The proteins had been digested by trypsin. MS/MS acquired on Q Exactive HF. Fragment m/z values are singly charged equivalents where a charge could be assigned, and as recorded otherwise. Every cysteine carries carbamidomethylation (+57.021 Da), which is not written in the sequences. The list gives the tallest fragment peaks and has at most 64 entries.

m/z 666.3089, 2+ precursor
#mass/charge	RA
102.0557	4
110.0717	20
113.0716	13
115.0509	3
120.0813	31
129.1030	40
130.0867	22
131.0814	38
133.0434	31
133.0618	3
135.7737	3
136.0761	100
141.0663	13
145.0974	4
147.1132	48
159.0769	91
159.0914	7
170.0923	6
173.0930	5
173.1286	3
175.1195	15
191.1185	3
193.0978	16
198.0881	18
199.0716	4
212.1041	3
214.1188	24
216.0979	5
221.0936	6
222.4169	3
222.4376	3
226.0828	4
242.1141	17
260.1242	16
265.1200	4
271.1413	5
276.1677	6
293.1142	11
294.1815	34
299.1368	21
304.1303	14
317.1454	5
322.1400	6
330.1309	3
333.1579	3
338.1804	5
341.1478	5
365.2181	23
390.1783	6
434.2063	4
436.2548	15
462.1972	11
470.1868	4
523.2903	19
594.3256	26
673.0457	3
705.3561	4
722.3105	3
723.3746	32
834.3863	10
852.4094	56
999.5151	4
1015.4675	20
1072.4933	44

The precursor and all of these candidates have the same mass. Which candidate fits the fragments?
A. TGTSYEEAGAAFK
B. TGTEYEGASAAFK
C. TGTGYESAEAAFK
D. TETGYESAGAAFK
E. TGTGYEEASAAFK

Pick E, TGTGYEEASAAFK. The b and y ions that match come to 7 for A, 9 for B, 11 for C, 4 for D and 13 for E.

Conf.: very strong
Interpreted peaks: 102.0557 = imm E, 120.0813 = imm F, 129.1030 = y1-H2O, 130.0867 = y1-NH3, 131.0814 = a2, 136.0761 = imm Y, 141.0663 = b2-H2O, 147.1132 = y1, 159.0769 = b2, 193.0978 = int(GY-CO), 198.0881 = int(GTG-H2O), 216.0979 = int(GTG), 221.0936 = int(GY), 242.1141 = b3-H2O, 260.1242 = b3, 265.1200 = int(YE-CO), 293.1142 = int(YE), 294.1815 = y2, 299.1368 = b4-H2O, 304.1303 = int(TGY-H2O), 317.1454 = b4, 322.1400 = int(TGY), 330.1309 = int(EEA), 365.2181 = y3, 436.2548 = y4, 462.1972 = b5-H2O, 523.2903 = y5, 594.3256 = y6, 705.3561 = y7-H2O, 723.3746 = y7, 852.4094 = y8, 1015.4675 = y9, 1072.4933 = y10